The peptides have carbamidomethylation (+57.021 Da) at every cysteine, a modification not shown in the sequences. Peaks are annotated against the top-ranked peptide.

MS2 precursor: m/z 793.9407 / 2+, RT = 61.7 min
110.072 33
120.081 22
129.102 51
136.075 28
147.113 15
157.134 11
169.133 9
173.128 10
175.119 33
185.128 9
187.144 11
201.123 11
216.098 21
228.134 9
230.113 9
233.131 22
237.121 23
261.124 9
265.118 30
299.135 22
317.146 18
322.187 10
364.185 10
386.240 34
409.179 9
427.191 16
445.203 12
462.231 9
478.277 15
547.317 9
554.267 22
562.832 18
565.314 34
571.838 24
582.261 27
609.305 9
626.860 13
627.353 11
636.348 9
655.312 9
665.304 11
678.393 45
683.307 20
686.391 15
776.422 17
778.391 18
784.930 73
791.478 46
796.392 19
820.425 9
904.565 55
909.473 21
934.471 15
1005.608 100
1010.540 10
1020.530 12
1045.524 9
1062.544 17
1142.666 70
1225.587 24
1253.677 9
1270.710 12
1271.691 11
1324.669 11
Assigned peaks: 110.072 -> imm(H) | 120.081 -> imm(F) | 173.128 -> internal LS-CO | 175.119 -> y1 | 201.123 -> internal LS | 216.098 -> b3 | 230.113 -> internal TQ | 299.135 -> b4-H2O | 317.146 -> b4 | 322.187 -> y2 | 427.191 -> b5-H2O | 445.203 -> b5 | 478.277 -> y4 | 554.267 -> a6 | 562.832 -> y10-H2O^2+ | 565.314 -> y5 | 571.838 -> y10^2+ | 582.261 -> b6 | 626.860 -> y11-H2O^2+ | 627.353 -> y11-NH3^2+ | 665.304 -> b7-H2O | 678.393 -> y6 | 683.307 -> b7 | 686.391 -> y12^2+ | 778.391 -> b8-H2O | 784.930 -> parent-H2O^2+ | 791.478 -> y7 | 796.392 -> b8 | 904.565 -> y8 | 909.473 -> b9 | 1005.608 -> y9 | 1142.666 -> y10 | 1270.710 -> y11
Candidate: SGATQHTLLLSGVFR
P(correct): 90%
Could also be: none
Modified residues: none; Bonds covered: 11 of 14; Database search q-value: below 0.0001; Species: Nasonia vitripennis; Precursor neutral mass: 1585.867 Da; Residues whose order the peaks leave open: S1-A3, G12-V13
Likely interfering peptide: TYVYQNSWGLTTR [z=2] - 265.118 -> b2 | 364.185 -> b3 | 547.317 -> y5 | 655.312 -> b5 | 820.425 -> y7 | 934.471 -> y8 | 1225.587 -> y10 | 1324.669 -> y11

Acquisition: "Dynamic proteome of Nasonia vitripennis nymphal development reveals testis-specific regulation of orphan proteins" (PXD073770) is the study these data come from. Taxonomy: Nasonia vitripennis. Digestion protease: trypsin. The data come from Q Exactive HF.